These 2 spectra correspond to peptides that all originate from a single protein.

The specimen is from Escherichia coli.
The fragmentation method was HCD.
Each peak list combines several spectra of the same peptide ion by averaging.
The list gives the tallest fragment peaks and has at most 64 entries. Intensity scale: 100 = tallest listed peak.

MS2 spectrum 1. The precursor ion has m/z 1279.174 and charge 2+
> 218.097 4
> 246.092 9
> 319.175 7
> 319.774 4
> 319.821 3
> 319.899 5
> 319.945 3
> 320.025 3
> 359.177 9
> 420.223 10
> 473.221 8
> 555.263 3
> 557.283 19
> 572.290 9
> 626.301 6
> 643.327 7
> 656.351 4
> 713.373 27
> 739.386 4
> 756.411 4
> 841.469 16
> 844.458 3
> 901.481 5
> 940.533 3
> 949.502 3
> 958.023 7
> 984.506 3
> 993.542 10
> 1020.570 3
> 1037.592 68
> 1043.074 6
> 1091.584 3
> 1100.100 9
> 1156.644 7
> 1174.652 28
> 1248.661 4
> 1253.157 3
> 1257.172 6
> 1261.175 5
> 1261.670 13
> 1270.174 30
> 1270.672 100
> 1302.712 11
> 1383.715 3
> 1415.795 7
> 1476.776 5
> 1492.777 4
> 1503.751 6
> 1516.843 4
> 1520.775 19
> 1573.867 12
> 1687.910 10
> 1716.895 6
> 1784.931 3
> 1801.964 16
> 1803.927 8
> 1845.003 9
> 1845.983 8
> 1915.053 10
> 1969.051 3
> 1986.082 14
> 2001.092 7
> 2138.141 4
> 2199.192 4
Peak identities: 319.175: y3 +GSR; 420.223: y4 +T; 557.283: y5 +H; 656.351: y6 +V; 713.373: y7 +G; 841.469: y8 +K; 940.533: y9 +V; 1037.592: y10 +P; 1174.652: y11 +H; 1302.712: y12 +Q; 1415.795: y13 +L; 1516.843: y14 +T; 1573.867: y15 +G; 1687.910: y16 +N; 844.458: y16^2+; 1801.964: y17 +N; 901.481: y17^2+; 1915.053: y18 +L; 958.023: y18^2+; 1986.082: y19 +A; 993.542: y19^2+; 1043.074: y20^2+ +V; 2199.192: y21 +N; 1100.100: y21^2+; 1156.644: y22^2+ +I; 246.092: b2 +NM; 359.177: b3 +I; 473.221: b4 +N; 572.290: b5 +V; 643.327: b6 +A; 756.411: b7 +L; 984.506: b9 +NN; 1383.715: b13; 1520.775: b14 +H; 1716.895: b16 +PV; 1845.003: b17 +K; 2001.092: b19 +GV; 2138.141: b20 +H; 1020.570: y10-17; 1784.931: y17-17; 949.502: y18-17^2+; 1969.051: y19-17; 1091.584: y21-17^2+; 555.263: b5-17; 626.301: b6-17; 739.386: b7-17; 1503.751: b14-17; 218.097: a2; 1492.777: a14; 1270.174: parent-18^2+; 1270.672: parent-17^2+; 1845.983: b17 isotope
Putative peptide: NMINVALNNGTLQHPVKGVHTGSR - 99%

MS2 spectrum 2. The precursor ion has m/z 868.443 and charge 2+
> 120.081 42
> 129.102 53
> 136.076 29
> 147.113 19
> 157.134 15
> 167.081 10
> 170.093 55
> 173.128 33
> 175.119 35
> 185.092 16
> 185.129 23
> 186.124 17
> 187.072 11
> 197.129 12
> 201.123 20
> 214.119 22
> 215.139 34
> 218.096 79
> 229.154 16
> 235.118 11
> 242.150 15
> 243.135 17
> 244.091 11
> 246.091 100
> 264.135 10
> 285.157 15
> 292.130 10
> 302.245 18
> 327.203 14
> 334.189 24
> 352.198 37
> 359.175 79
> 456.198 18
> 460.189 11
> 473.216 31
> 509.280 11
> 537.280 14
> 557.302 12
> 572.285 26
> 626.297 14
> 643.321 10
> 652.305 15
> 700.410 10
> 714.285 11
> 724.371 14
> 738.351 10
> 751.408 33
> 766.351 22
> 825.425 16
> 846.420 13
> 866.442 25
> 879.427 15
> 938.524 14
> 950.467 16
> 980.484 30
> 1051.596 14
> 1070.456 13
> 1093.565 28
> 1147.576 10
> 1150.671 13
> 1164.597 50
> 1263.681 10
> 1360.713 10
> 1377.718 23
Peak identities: 215.139: y2 +PV; 352.198: y3 +H; 751.408: y7; 866.442: y8 +N[Deamidated]; 980.484: y9 +N; 1093.565: y10 +L; 1164.597: y11 +A; 1263.681: y12 +V; 1377.718: y13 +N; 246.091: b2 +NM; 359.175: b3 +I; 473.216: b4 +N; 572.285: b5 +V; 643.321: b6 +A; 197.129: y2-18; 334.189: y3-18; 1147.576: y11-17; 1360.713: y13-17; 456.198: b4-17; 626.297: b6-17; 218.096: a2; 157.134: int(AL-28); 185.129: int(AL); 186.124: int(NV-28); 214.119: int(NV); 235.118: int(HP); 242.150: int(LQ); 285.157: int(NVA); 327.203: int(INV)
Putative peptide: NMINVALNN[Deamidated]GTLQHPV - 98%

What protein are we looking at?
Small ribosomal subunit protein uS5 (rpsE, P0A7W1).

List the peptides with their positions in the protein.
NMINVALNNGTLQHPV (70-85), NMINVALNNGTLQHPVKGVHTGSR (70-93).

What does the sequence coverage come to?
14% (24 of 167 residues).